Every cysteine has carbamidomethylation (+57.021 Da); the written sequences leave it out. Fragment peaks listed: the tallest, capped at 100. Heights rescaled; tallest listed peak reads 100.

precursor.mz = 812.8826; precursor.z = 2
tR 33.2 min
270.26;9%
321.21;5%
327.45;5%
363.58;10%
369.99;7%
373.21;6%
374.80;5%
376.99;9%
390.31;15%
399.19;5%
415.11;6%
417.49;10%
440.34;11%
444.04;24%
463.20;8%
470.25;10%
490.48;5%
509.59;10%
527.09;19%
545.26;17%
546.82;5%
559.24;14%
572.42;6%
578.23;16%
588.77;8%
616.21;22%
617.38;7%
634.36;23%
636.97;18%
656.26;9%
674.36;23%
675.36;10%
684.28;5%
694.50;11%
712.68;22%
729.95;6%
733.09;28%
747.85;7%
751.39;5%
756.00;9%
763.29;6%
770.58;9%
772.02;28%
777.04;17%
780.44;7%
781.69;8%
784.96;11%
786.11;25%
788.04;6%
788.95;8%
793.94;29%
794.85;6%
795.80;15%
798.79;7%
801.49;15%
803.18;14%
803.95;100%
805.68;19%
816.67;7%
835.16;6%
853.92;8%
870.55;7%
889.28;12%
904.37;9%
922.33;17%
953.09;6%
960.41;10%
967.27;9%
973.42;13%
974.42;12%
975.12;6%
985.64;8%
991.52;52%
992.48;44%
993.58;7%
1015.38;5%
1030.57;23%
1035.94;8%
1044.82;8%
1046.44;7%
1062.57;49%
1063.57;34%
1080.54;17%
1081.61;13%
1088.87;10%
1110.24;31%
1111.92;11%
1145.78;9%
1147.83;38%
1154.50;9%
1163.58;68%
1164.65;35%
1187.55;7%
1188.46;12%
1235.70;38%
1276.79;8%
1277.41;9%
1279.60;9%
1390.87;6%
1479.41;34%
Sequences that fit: {"GGSFLTAWMFHNEK": "99%"}
Mods: none; Calculated mass: 1623.7504 Da; Error: +0.2 ppm; Order not fixed by the main ion series: W8-M9, F10-H11, N12-K14
Identified fragments:
ion	m/z
precursor-H2O^2	803.95
y9	1163.58
y7	991.52
y8	1062.57
b11	1235.70
y9 M+1	1164.65
y8 M+1	1063.57
y5	674.36
b7	634.36
y11^2	712.68
b10-H2O	1080.54
b6-H2O	545.26
y3	390.31
b10-H2O M+1	1081.61
y5 M+1	675.36
y12^2	756.00
y10	1276.79
y3-NH3	373.21
a4	321.21

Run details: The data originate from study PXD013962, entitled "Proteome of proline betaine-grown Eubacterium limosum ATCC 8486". Sample from Eubacterium limosum. The study asks which enzymes let the human gut acetogen Eubacterium limosum demethylate proline betaine to N-methyl proline. Cells grown on defined medium with proline betaine were profiled by proteomics, and the proteomes were compared with lactate-grown cells to find the proline betaine:tetrahydrofolate methyltransferase system. Sample details: strain: ATCC 8486; material: cells; medium: defined medium with 50 mM proline betaine; treatment: growth substrate proline betaine. Enzyme used for proteolysis: trypsin. MS instrument: Orbitrap Fusion. Low-resolution MS/MS; allow 0.5 m/z on fragment masses.